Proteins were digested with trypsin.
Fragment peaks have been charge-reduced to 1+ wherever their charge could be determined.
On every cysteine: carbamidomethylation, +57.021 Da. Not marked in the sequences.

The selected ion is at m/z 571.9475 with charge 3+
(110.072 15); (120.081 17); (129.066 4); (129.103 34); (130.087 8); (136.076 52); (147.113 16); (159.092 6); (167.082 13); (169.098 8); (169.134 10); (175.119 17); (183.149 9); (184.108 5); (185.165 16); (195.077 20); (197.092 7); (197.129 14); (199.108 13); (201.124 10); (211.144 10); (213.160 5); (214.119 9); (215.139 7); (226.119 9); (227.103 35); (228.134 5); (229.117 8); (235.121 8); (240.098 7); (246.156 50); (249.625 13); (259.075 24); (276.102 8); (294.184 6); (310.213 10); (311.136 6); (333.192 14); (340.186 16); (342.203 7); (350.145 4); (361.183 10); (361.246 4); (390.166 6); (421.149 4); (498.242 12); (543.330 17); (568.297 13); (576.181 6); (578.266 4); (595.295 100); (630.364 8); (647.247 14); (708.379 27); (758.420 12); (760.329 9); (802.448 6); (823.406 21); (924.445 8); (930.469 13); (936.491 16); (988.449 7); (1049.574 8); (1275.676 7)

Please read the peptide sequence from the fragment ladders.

A neutral mass of 1712.821 Da follows from the precursor at m/z 571.9475 with charge 3+.

Take water plus a proton (19.018) as the start and read the y series from the C-terminus:
y1 175.119: +156.101 = R
y2 246.156: +71.037 = A
y3 361.183: +115.027 = D
y4 498.242: +137.059 = H
y5 595.295: +97.053 = P
y6 708.379: +113.084 = L/I
y7 823.406: +115.027 = D
y8 936.491: +113.085 = L/I
y9 1049.574: +113.083 = L/I
y11 1275.676: +226.102 = possibly E + P
MH+ exceeds the last y ion by 438.15, corresponding to unidentified residues

What the steps support is <438.15><226.102>LLDLPHDAR; they leave the rest open. L is written for L/I.

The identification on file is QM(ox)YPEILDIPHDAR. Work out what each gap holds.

438.15: QM(ox)Y, 438.157 by calculation
226.102: PE, 226.095 by calculation
Total: 1712.819 Da calculated, 1712.821 Da from the precursor.

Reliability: confident
Identified fragments:
175.12,y1
246.16,y2
361.18,y3
498.24,y4
249.63,y4 2+
595.30,y5
708.38,y6
823.41,y7
936.49,y8
1049.57,y9
1275.68,y11
276.10,b2
578.27,y5-NH3
259.08,b2-NH3
647.25,b5-H2O
760.33,b6-H2O
988.45,b8-H2O
183.15,int IP-CO
199.11,int PE-CO
201.12,int LD-CO
211.14,int IP
227.10,int PE
229.12,int LD
235.12,int PH
340.19,int PEI
342.20,int ILD
350.15,int PHD
390.17,int YPE
568.30,int PEILD
110.07,Imm-H
136.08,Imm-Y